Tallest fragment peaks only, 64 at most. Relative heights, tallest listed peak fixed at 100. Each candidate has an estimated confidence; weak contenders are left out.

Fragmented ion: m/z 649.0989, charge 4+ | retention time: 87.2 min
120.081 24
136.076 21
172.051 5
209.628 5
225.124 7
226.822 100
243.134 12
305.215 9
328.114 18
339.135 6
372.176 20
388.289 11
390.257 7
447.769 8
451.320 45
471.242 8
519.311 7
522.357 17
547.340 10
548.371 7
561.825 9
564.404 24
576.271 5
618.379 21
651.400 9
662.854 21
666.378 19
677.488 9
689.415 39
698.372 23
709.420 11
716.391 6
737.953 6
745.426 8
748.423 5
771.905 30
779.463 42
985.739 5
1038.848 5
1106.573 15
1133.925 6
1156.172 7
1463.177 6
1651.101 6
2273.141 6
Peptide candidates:
* [+304.2071]-ELAAFSQFASDLDDATRK[+304.2071] (near certain, 99%)
Calculated mass: 2592.3681 Da
Precursor error: -0.6 ppm
Intensity explained: 36%
Bonds covered: 10 of 17
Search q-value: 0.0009
Order not fixed by the main ion series: E1-L2, F5-Q7, S10-D11, L12-D13, A15-R17
Interpreted peaks:
451.320 y1
689.415 b4
771.905 y11(2+)
120.081 immonium F
698.372 y10(2+)
618.379 b3
662.854 y9(2+)
547.340 b2
561.825 y7(2+)
305.215 whole tag
447.769 y5(2+)
390.257 y4(2+)

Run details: Protease used: trypsin. Which instrument? Orbitrap Fusion Lumos.